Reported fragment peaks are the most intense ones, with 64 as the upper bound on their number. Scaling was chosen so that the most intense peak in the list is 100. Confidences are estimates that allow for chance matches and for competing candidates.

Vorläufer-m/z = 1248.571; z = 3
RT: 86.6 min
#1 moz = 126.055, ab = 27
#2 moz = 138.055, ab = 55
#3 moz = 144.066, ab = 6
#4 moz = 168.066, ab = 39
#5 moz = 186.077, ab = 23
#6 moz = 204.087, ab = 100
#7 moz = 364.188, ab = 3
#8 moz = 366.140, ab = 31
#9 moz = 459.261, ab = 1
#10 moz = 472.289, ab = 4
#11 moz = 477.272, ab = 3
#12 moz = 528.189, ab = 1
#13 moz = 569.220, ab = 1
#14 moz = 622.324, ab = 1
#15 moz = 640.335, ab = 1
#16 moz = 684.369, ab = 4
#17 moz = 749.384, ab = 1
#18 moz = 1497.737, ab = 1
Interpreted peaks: no ion series assigned
Interpretation: none found
Measured neutral mass: 3742.691 Da

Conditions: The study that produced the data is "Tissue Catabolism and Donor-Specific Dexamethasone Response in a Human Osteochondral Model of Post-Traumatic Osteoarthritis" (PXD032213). The sample under study is from Homo sapiens. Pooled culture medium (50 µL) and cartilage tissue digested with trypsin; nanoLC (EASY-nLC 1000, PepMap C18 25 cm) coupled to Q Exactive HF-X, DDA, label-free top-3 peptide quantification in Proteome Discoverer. The protease here was trypsin. The instrument in this experiment was Q Exactive HF-X; ions were fragmented by HCD.